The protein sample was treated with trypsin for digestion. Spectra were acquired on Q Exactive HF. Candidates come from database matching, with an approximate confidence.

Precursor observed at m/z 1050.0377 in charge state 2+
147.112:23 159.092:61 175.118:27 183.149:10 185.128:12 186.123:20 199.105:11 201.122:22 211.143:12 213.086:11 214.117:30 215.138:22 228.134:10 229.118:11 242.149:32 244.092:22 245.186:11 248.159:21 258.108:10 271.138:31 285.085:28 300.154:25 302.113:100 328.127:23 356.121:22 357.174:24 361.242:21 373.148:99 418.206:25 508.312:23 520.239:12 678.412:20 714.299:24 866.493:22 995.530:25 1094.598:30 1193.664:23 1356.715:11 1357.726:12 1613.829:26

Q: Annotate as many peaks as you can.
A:
y(1) +K: 147.112
y(2) +T: 248.159
y(3) +L: 361.242
y(4) +F: 508.312
y(6) +GL: 678.412
y(8) +ST: 866.493
y(9) +E: 995.530
y(10) +V: 1094.598
y(11) +V: 1193.664
y(12) +Y: 1356.715
y(15) +GAE: 1613.829
b(2) +WD: 302.113
b(3) +A: 373.148
internal AI: 185.128
internal VE-CO: 201.122
internal LT: 215.138
internal VE: 229.118
internal AIG: 242.149
internal GAE: 258.108
internal DAI: 300.154
internal DAIG: 357.174
immonium W: 159.092
y(12) iso1: 1357.726

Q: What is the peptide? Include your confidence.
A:
* WDAIGAEYVVESTGLFLTK (firm, 99%)

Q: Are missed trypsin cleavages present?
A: No missed sites.

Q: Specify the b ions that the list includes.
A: b2 and b3.

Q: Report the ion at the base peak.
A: Peak m/z 302.113 -> b(2): the first 2 residues (WD), charge 1+.